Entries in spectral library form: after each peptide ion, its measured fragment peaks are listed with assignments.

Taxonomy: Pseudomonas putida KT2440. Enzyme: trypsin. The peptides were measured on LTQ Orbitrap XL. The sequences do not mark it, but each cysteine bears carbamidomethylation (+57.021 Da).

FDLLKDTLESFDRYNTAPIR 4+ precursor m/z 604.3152
  '175.119','40' [y1]
  '199.181','27'
  '235.106','21' [a2]
  '263.102','26' [b2]
  '385.255','36' [y3]
  '491.222','13'
  '553.291','5' [y9 2+]
  '609.314','18'
  '626.832','12'
  '670.340','100' [y11 2+]
  '722.887','23'
  '725.855','13' [y12-H2O 2+]
  '734.861','91' [y12 2+]
  '756.392','13' [y19 3+]
  '779.426','14'
  '833.447','12' [b7]
  '834.436','5'
  '899.441','36' [y15 2+]
  '933.495','33'
  '963.479','6' [y16 2+]
Estimated confidence: almost certain, 99%